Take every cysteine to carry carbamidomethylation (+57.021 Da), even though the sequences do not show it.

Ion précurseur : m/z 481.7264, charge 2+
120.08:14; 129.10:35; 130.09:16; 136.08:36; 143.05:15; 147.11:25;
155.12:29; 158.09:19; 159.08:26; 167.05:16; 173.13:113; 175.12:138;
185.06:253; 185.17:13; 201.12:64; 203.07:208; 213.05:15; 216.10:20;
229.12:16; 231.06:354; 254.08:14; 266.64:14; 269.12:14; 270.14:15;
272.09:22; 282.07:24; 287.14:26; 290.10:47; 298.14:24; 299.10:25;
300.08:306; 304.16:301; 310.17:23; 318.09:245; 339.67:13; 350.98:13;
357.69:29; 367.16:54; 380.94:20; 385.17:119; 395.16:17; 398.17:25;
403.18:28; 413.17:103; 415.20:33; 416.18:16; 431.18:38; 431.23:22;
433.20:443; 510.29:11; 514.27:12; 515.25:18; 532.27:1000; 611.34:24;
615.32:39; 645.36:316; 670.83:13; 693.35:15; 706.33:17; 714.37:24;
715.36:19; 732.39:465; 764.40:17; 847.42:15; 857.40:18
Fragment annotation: y1 = 175.12 | y2 = 304.16 | y3 = 433.20 | y4 = 532.27 | y4++ = 266.64 | y5 = 645.36 | y6 = 732.39 | y7 = 847.42 | b2 = 231.06 | b3 = 318.09 | b4 = 431.18 | y1-NH3 = 158.09 | y2-NH3 = 287.14 | y3-H2O = 415.20 | y4-H2O = 514.27 | y4-NH3 = 515.25 | y6-H2O = 714.37 | y6-NH3 = 715.36 | y6-H2O++ = 357.69 | b2-H2O = 213.05 | b3-H2O = 300.08 | b4-H2O = 413.17 | a2 = 203.07 | a3 = 290.10 | a4 = 403.18 | internal SL-CO = 173.13 | internal SL = 201.12 | internal VE = 229.12
Sequences that fit:
1. DDSLVEER [confident, 99%]
PTMs: none
Elemental formula: C38H63N11O18
Explained intensity: 80%
Cleavages seen: 7 of 7
Measured neutral mass: 961.438 Da

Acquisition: This sample is of Homo sapiens origin. Protein cleavage by trypsin. Method used for fragmentation: HCD.